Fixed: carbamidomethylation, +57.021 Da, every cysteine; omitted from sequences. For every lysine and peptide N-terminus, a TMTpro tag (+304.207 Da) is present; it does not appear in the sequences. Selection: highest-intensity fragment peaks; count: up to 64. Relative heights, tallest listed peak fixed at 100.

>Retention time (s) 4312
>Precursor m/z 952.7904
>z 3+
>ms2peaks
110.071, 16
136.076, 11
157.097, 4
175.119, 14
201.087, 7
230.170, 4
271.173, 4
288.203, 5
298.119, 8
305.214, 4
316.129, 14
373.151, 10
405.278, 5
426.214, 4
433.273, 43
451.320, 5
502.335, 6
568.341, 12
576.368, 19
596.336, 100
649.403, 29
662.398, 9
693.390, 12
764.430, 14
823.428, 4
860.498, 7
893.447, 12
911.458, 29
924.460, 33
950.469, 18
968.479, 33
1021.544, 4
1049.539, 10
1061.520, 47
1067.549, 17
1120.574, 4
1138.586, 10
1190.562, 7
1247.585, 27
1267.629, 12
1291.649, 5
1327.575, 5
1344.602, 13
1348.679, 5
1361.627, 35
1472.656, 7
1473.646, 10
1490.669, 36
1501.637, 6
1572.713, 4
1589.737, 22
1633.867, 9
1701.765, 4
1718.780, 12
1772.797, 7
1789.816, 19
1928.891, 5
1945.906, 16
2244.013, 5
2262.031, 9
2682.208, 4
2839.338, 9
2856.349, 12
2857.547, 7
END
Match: QYPW[Dioxidation]GVAEVENGEHCDFTILR (prob. 90%)
Mods: dioxidation on W4 | Chemical formula: C120[13C]7H187N31[15N]2O40S | Calculated mass: 2855.3509 Da | Precursor error: -0.5 ppm | Matched intensity: 87% | Measured neutral mass: 2855.349 Da | Order not shown by the fragments: T18-I19
Identified fragments: {"y1 +R": 175.119, "y2 +L": 288.203, "y4 +TI": 502.335, "y5 +F": 649.403, "y6 +D": 764.430, "y7 +C": 924.460, "y8 +H": 1061.520, "y9 +E": 1190.562, "y10 +G": 1247.585, "y11 +N": 1361.627, "y12 +E": 1490.669, "y13 +V": 1589.737, "y14 +E": 1718.780, "y15 +A": 1789.816, "y17 +GV": 1945.906, "b1 +Q": 433.273, "b2 +Y": 596.336, "b3 +P": 693.390, "b4 +W[Dioxidation]": 911.458, "b5 +G": 968.479, "b6 +V": 1067.549, "b7 +A": 1138.586, "b8 +E": 1267.629, "y2-NH3": 271.173, "y11-NH3": 1344.602, "y12-H2O": 1472.656, "y12-NH3": 1473.646, "y13-NH3": 1572.713, "y14-NH3": 1701.765, "y15-NH3": 1772.797, "y17-NH3": 1928.891, "y19-NH3": 2244.013, "b4-H2O": 893.447, "b5-H2O": 950.469, "b6-H2O": 1049.539, "b7-H2O": 1120.574, "b9-H2O": 1348.679, "a1": 405.278, "a2": 568.341, "p": 2856.349, "internal-GV": 157.097, "internal-AE": 201.087, "internal-PW[Dioxidation]": 316.129, "internal-PW[Dioxidation]G": 373.151, "immonium H": 110.071, "immonium Y": 136.076, "tag ion": 305.214}

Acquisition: Sampled organism(s): Rattus norvegicus. Sample conditions: material: hippocampus; time: aged (70 weeks old at start); tmt mix: ethanol gavage and water gavage rats; fraction: 17. Digestion of the proteins employed trypsin. Instrument for these spectra: Q Exactive HF.